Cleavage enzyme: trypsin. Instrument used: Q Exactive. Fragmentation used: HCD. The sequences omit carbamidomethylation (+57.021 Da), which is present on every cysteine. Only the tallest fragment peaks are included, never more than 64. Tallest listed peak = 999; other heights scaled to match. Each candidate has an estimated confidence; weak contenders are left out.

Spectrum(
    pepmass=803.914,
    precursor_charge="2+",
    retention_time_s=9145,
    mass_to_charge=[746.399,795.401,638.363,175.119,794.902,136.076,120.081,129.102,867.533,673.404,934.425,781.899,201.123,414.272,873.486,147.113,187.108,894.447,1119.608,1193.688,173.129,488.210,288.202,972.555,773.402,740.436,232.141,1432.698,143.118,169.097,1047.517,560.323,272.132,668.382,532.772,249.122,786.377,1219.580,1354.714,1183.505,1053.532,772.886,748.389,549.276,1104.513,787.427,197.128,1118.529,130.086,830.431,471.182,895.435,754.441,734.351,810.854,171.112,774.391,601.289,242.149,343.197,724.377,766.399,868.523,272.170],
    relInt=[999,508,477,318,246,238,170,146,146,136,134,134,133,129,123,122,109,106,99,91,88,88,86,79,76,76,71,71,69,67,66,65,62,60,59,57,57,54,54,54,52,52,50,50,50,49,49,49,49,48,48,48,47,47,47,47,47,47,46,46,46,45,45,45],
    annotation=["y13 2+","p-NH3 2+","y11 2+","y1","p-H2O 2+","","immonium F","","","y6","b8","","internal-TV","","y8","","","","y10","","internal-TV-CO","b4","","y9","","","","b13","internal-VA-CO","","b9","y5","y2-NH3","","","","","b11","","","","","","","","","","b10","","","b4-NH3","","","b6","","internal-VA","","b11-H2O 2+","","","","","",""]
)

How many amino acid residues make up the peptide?
Residue count: 14.

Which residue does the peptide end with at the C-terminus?
The residue is arginine (R).

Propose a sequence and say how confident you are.
DTDRFVAELATVNR
Conf.: almost certain, 99%
Runners-up: n/a

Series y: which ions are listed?
y1, y5, y6, y8, y9, y10, y11 and y13.

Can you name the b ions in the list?
b4, b6, b8, b9, b10, b11 and b13.

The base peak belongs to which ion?
The identity of the m/z 746.399 peak is y13 2+: the last 13 residues (TDRFVAELATVNR), charge 2+.

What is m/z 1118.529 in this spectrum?
The peak at m/z 1118.529 is the ion b10, which here means the first 10 residues (DTDRFVAELA), charge 1+.